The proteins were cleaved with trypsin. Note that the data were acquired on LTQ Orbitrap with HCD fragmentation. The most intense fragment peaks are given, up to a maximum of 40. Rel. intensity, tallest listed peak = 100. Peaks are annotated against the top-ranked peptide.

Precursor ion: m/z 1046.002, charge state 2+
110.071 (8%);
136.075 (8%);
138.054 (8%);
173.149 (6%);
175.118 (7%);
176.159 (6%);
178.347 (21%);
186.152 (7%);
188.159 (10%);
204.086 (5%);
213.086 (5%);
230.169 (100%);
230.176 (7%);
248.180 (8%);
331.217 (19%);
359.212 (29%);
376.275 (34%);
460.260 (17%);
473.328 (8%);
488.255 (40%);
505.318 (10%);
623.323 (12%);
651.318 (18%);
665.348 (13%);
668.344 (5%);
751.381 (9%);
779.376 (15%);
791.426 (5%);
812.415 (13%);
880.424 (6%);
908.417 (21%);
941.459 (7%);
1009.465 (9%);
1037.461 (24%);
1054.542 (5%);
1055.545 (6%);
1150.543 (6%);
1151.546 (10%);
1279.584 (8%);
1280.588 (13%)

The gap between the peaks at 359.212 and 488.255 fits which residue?
The match is glutamate (E): gap 129.043, residue mass 129.043.

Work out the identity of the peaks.
y1 +K[TMT6plex] = 376.275; y2 +E = 505.318; y3 +C[Carbamidomethyl] = 665.348; y4 +F = 812.415; y5 +E = 941.459; y6 +L = 1054.542; b1 +[TMT6plex]-E = 359.212; b2 +E = 488.255; b3 +Y = 651.318; b4 +Q = 779.376; b5 +E = 908.417; b6 +E = 1037.461; b7 +L = 1150.543; b8 +E = 1279.584; a1 = 331.217; a2 = 460.260; a3 = 623.323; a4 = 751.381; a5 = 880.424; a6 = 1009.465; imm Y = 136.075; whole tag = 230.169; y6 iso1 = 1055.545

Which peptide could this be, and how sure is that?
[TMT6plex]-EEYQEELEFC[Carbamidomethyl]EK[TMT6plex] (prob. 99%)

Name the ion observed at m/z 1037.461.
m/z 1037.461: b6, the first 6 residues (EEYQEE), charge 1+.